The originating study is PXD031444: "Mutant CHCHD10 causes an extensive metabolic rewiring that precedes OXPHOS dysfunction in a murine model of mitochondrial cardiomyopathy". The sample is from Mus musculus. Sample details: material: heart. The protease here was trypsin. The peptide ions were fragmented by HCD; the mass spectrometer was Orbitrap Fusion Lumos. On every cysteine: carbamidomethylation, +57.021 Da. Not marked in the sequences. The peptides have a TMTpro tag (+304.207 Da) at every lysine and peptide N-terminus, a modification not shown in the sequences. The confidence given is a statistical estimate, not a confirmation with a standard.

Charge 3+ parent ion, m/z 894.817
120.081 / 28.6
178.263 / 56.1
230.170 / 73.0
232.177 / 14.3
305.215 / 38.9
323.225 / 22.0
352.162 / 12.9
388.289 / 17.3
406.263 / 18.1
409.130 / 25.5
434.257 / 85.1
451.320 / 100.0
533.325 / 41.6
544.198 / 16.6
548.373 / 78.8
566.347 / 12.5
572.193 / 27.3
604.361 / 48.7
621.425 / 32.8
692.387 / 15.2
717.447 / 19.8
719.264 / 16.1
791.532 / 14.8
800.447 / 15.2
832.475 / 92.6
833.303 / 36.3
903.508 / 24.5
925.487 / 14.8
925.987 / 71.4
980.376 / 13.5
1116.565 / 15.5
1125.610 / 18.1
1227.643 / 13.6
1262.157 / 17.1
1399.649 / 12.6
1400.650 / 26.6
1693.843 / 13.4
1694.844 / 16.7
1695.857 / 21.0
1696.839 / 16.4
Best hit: EVALDAPSPDRTPEVSFDK at M+1
Assignment confidence: 0.90
Calculated mass: 2680.4205 Da; Share of listed intensity explained: 50%; Source protein: Complex I intermediate-associated protein 30, mitochondrial (Ndufaf1, Q9CWX2); Protein positions: 67-85; Taxon: Mus musculus
Matched peaks:
120.081 / 28.6 <F immonium>
178.263 / 56.1 <n/a>
230.170 / 73.0 <n/a>
232.177 / 14.3 <n/a>
305.215 / 38.9 <intact tag>
323.225 / 22.0 <n/a>
352.162 / 12.9 <n/a>
388.289 / 17.3 <n/a>
406.263 / 18.1 <a1>
409.130 / 25.5 <n/a>
434.257 / 85.1 <b1>
451.320 / 100.0 <y1>
533.325 / 41.6 <b2>
544.198 / 16.6 <n/a>
548.373 / 78.8 <n/a>
566.347 / 12.5 <y2>
572.193 / 27.3 <n/a>
604.361 / 48.7 <b3>
621.425 / 32.8 <n/a>
692.387 / 15.2 <n/a>
717.447 / 19.8 <b4>
719.264 / 16.1 <n/a>
791.532 / 14.8 <n/a>
800.447 / 15.2 <y4>
832.475 / 92.6 <b5>
833.303 / 36.3 <n/a>
903.508 / 24.5 <b6>
925.487 / 14.8 <y14 2+>
925.987 / 71.4 <y14 2+ isotope>
980.376 / 13.5 <n/a>
1116.565 / 15.5 <n/a>
1125.610 / 18.1 <y7>
1227.643 / 13.6 <n/a>
1262.157 / 17.1 <n/a>
1399.649 / 12.6 <n/a>
1400.650 / 26.6 <n/a>
1693.843 / 13.4 <n/a>
1694.844 / 16.7 <n/a>
1695.857 / 21.0 <n/a>
1696.839 / 16.4 <n/a>